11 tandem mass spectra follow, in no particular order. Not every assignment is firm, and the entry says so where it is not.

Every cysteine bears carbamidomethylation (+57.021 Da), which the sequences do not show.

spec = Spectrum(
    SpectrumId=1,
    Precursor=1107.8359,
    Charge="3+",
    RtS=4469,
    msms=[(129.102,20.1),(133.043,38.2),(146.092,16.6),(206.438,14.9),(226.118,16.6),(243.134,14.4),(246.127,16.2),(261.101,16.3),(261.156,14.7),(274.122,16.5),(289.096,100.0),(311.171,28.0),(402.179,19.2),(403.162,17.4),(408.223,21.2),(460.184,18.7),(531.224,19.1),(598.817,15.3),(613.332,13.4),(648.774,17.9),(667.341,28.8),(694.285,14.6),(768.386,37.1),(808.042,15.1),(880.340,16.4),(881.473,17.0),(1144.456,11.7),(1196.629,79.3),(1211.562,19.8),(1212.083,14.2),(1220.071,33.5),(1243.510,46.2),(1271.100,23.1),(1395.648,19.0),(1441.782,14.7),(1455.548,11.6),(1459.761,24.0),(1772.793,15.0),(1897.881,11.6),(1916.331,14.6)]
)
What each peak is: y2 +NK 261.156; y3 +F 408.223; y6 +TSA 667.341; y7 +T 768.386; y8 +I 881.473; y11 +PAF 1196.629; y11^2 598.817; y22^2 1220.071; y25^2 +YST 1395.648; b3 +AGC 289.096; b4 +L 402.179; b5 +E 531.224; b6 +Y 694.285; y1-18 129.102; y22-17^2 1211.562; a3 261.101; int PQ 226.118; int LE 243.134; int CL-28 246.127; int CL 274.122; int CLE 403.162; int GCLE 460.184; C(cam) immonium 133.043
Likeliest peptide: AGCLEYSTPQGQDCGHTYVPAFITTSAFNK with an M+1 precursor, good
PTMs: only the fixed ones; Taxon: Homo sapiens; Measured neutral mass: 3320.486 Da (M+1 peak)

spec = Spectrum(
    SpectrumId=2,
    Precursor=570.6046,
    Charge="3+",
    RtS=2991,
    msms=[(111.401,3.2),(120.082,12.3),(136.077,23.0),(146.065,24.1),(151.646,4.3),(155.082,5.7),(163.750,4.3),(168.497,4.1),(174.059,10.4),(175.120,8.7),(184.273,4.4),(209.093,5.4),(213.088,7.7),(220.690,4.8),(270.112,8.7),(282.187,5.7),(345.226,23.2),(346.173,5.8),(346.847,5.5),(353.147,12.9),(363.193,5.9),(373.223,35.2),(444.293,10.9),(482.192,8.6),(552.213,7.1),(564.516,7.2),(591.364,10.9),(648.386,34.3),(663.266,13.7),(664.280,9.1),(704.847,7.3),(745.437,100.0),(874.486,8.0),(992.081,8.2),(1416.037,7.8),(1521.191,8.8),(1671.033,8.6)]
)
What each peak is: y1 +R 175.120; y3 +GI 345.226; y4 +V 444.293; y5 +F 591.364; y6 +G 648.386; y7 +P 745.437; y7^2 373.223; y8 +E 874.486; b1 +(+42.01)-M 174.059; a1 146.065; int PG 155.082; int PD 213.088; int PDG 270.112; int PDGTYE 663.266; F immonium 120.082; Y immonium 136.077
Likeliest peptide: (+42.01)-MEPDGTYEPGFVGIR, firm
PTMs: acetylation on the N-terminus; Precursor error: +8.9 ppm; Taxon: Homo sapiens; Measured neutral mass: 1708.792 Da

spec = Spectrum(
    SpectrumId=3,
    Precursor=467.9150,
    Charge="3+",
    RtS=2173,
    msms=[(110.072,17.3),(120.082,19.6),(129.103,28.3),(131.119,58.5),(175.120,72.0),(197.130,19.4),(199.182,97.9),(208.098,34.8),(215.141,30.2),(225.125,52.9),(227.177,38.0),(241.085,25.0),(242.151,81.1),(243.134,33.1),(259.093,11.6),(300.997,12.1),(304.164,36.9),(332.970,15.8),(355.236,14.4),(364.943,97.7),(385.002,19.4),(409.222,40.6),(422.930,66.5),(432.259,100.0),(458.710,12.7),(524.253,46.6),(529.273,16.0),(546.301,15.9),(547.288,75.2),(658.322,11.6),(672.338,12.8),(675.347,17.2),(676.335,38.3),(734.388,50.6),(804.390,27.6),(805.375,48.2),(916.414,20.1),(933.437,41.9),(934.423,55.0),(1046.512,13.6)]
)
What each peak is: y1 +R 175.120; y2 +E 304.164; y3 +K 432.259; y4 +N(+0.98) 547.288; y5 +E 676.335; y6 +E 805.375; y7 +E 934.423; y8^2 +L 524.253; b2 +LQ 242.151; b3 +L 355.236; y4-18 529.273; y5-18 658.322; y7-18 916.414; y7-18^2 458.710; b2-17 225.125; int LL-28 199.182; int LE-28 215.141; int LL 227.177; int EE-18 241.085; int LE 243.134; int EE 259.093
Likeliest peptide: LQLLEEEN(+0.98)KER, firm
PTMs: deamidation on N8; Precursor error: +6.0 ppm; Taxon: Homo sapiens; Measured neutral mass: 1400.723 Da

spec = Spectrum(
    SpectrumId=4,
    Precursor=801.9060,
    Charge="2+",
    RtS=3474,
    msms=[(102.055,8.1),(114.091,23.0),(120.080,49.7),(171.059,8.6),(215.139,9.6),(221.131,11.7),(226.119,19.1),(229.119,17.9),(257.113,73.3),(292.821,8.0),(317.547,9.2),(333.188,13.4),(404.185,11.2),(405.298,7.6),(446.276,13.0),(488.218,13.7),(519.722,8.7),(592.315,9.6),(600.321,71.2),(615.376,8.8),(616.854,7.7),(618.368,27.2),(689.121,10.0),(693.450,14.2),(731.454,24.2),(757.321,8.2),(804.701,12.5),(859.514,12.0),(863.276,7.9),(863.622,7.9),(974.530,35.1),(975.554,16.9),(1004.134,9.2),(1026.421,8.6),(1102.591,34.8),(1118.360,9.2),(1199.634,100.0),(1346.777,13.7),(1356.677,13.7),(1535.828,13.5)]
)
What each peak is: y3 +TGR 333.188; y4 +L 446.276; y6 +TA 618.368; y7 +L 731.454; y8 +Q 859.514; y9 +D 974.530; y10 +Q 1102.591; y11 +P 1199.634; y11^2 600.321; b2 +(+42.01)-VD 257.113; b3 +F 404.185; a1 114.091; a2 229.119; int LT 215.139; int PQ 226.119; int DFPQ 488.218; F immonium 120.080
Likeliest peptide: (+42.01)-VDFPQDQLTALTGR, firm
PTMs: acetylation on the N-terminus; Precursor error: -4.7 ppm; Taxon: Homo sapiens; Measured neutral mass: 1601.797 Da

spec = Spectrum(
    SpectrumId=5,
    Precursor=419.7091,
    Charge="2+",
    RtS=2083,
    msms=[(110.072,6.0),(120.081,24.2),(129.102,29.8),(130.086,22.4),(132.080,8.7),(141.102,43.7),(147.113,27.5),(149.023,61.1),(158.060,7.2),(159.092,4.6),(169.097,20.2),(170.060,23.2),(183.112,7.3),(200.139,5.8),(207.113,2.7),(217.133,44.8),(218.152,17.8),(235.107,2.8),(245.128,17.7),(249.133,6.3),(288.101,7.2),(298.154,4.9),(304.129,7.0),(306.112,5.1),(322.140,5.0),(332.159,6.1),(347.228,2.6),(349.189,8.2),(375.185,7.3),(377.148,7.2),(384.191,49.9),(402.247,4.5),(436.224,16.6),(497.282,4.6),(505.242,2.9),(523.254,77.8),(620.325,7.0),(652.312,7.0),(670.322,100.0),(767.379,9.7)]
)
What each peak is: y1 +K 147.113; y2 +A 218.152; y3 +M 349.189; y4 +S 436.224; y5 +S 523.254; y6 +F 670.322; y7 +P 767.379; y7^2 384.191; b2 +AP 169.097; y1-18 129.102; y1-17 130.086; y2-18 200.139; y3-17 332.159; y5-18 505.242; y6-18 652.312; y7-18^2 375.185; b3-18 298.154; a2 141.102; int FS-28 207.113; int PF-28 217.133; int FS 235.107; int PF 245.128; int SSM-18 288.101; int FSS-18 304.129; int SSM 306.112; int FSS 322.140; int SSMA 377.148; F immonium 120.081
Likeliest peptide: APFSSMAK, firm
PTMs: none; Precursor error: -2.2 ppm; Taxon: Homo sapiens; Measured neutral mass: 837.404 Da

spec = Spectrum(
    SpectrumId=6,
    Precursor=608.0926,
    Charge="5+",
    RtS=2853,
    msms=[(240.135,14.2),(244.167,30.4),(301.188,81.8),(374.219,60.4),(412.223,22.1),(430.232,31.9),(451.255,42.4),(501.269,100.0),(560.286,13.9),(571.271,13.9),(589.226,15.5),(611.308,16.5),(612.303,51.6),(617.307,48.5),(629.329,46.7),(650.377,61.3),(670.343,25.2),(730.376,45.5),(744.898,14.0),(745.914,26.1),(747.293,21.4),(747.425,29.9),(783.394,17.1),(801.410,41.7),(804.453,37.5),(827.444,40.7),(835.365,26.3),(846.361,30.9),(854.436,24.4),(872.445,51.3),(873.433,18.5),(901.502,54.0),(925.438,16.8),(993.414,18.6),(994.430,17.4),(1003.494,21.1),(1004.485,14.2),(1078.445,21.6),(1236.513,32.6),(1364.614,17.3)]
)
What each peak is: y2 +PK 244.167; y3 +G 301.188; y4 +E 430.232; y5 +A 501.269; y6 +Q 629.329; y7 +T 730.376; y8 +A 801.410; y9 +A 872.445; y10 +M 1003.494; y23^3 854.436; b7 747.293; b8 +V 846.361; b11 +FNE 1236.513; b12 +K 1364.614; y4-18 412.223; y6-17 612.303; int PSKEE 571.271; int PSKEEV 670.343
Likeliest peptide: SADSDRDVFNEKPSKEEVMAATQAEGPK, firm
PTMs: none; Precursor error: +4.1 ppm; Taxon: Homo sapiens; Measured neutral mass: 3035.427 Da

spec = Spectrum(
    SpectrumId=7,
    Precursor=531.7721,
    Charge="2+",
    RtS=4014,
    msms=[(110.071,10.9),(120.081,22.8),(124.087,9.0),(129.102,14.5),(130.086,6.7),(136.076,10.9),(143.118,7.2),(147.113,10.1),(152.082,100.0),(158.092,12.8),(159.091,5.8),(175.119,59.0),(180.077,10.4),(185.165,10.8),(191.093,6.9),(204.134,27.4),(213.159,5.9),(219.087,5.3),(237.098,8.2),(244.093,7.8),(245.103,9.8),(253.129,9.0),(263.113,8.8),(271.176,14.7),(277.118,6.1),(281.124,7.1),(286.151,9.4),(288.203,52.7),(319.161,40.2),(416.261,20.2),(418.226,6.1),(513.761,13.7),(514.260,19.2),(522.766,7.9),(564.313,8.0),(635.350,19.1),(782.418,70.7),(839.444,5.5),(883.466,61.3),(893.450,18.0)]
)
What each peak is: y1 +R 175.119; y2 +L 288.203; y4 +FE 564.313; y5 +A 635.350; y6 +F 782.418; y7 +T 883.466; b1 +(+42.01)-H 180.077; b2 +T 281.124; y1-17 158.092; y2-17 271.176; b2-18 263.113; a1 152.082; a2 253.129; precursor-18^2 522.766; int FE 277.118; H immonium 110.071; F immonium 120.081
Likeliest peptide: (+42.01)-HTFAFELR, firm
PTMs: acetylation on the N-terminus; Precursor error: +0.2 ppm; Taxon: Homo sapiens; Measured neutral mass: 1061.530 Da

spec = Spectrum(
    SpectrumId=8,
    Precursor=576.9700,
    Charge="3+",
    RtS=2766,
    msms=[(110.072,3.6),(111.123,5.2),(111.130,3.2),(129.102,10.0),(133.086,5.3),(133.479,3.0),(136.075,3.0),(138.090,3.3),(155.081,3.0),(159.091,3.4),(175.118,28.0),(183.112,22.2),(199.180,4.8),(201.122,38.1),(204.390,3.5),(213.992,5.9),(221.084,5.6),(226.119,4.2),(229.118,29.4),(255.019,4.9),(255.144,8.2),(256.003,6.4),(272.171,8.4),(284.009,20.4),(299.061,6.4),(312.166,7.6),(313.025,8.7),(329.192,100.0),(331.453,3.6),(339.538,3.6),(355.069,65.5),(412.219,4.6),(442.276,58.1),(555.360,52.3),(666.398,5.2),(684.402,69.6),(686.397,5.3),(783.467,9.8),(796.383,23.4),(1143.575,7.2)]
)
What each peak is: y1 +R 175.118; y2 +P 272.171; y3 +G 329.192; y4 +L 442.276; y5 +L 555.360; y6 +E 684.402; y7 +V 783.467; y10 +NDM 1143.575; b2 +EV 229.118; y2-17 255.144; y3-17 312.166; b7-18 796.383; a2 201.122; int GP 155.081
Likeliest peptide: EVLDKNDMVELLGPR with an M+1 precursor, good
PTMs: none; Taxon: Homo sapiens; Measured neutral mass: 1727.888 Da (M+1 peak)

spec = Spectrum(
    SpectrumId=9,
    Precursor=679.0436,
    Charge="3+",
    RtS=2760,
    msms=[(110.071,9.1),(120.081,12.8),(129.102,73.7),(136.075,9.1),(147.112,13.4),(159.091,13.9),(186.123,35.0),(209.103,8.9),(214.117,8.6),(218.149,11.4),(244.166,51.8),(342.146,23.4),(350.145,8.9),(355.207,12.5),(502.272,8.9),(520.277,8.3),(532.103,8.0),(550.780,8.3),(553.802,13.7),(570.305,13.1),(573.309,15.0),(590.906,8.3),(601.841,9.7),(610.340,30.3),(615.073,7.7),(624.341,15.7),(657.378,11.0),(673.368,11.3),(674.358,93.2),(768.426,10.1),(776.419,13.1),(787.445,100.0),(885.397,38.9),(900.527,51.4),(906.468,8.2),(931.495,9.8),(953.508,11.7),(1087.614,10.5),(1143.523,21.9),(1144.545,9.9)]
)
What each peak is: y1 +K 147.112; y2 +A 218.149; y3 +H 355.207; y4 +F 502.272; y5 +A 573.309; y6 +T 674.358; y7 +I 787.445; y8 +L 900.527; y16^2 953.508; b10^2 624.341; y1-18 129.102; b7-17 768.426; int GK 186.123; int HA 209.103; H immonium 110.071; F immonium 120.081; Y immonium 136.075; W immonium 159.091
Likeliest peptide: KTELGKQYWLITAFHAK with an M+1 precursor, good
PTMs: none; Taxon: Homo sapiens; Measured neutral mass: 2034.109 Da (M+1 peak)

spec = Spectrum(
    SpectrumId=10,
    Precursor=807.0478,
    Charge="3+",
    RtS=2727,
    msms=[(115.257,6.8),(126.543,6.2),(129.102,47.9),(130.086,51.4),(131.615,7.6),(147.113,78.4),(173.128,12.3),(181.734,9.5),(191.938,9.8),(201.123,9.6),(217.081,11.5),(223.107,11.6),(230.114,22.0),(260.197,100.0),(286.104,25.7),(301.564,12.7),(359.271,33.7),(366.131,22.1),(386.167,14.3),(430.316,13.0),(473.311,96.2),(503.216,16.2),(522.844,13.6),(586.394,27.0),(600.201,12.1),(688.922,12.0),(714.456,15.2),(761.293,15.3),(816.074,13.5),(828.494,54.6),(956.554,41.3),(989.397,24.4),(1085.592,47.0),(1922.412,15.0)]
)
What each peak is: y1 +K 147.113; y2 +L 260.197; y3 +V 359.271; y4 +N 473.311; y5 +L 586.394; y6 +Q 714.456; y7 +N 828.494; y8 +Q 956.554; y9 +E 1085.592; b5 503.216; b7 +EE 761.293; b9 +DL 989.397; y1-18 129.102; y1-17 130.086; b3-18 286.104; int LS-28 173.128; int LS 201.123; int SE 217.081; int TQ 230.114; int QEQ 386.167
Likeliest peptide: DSTQAEEDLSEQEQNQLNVLK with an M+1 precursor, good
PTMs: none; Taxon: Homo sapiens; Measured neutral mass: 2418.122 Da (M+1 peak)

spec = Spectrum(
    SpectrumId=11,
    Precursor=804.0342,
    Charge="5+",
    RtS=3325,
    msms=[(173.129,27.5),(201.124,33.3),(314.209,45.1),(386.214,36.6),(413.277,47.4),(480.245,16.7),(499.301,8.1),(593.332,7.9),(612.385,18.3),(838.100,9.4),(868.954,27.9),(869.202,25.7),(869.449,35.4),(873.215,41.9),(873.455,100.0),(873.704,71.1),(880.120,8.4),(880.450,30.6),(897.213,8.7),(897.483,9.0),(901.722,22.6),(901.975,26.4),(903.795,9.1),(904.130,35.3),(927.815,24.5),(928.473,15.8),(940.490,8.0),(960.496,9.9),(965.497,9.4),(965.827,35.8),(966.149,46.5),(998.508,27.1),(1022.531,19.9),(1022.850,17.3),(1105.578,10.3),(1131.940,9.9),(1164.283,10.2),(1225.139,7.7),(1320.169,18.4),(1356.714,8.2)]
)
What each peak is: y16^2 940.490; y23^2 1320.169; y23^3 880.450; y24^3 +A 904.130; y25^3 +A 927.815; y26^3 +N 965.827; y28^3 +AV 1022.531; y32^3 1164.283; b2 +SL 201.124; b3 +L 314.209; b4 +V 413.277; a2 173.129
Likeliest peptide: SLLVIPNTLAVNAAQ(+0.98)DSTDLVAKLRAFHNEAQVNPER, speculative; alternatively SLLVIPNTLAVNAAQDSTDLVAKLRAFHN(+0.98)EAQVNPER, speculative; alternatively SLLVIPNTLAVNAAQDSTDLVAKLRAFHNEAQ(+0.98)VNPER, speculative; alternatively SLLVIPNTLAVNAAQDSTDLVAKLRAFHNEAQVNPER with an M+1 precursor, speculative
Measured neutral mass: 4015.135 Da

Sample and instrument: Taxon: Homo sapiens. Cleaved with trypsin. Fragmentation was done with HCD.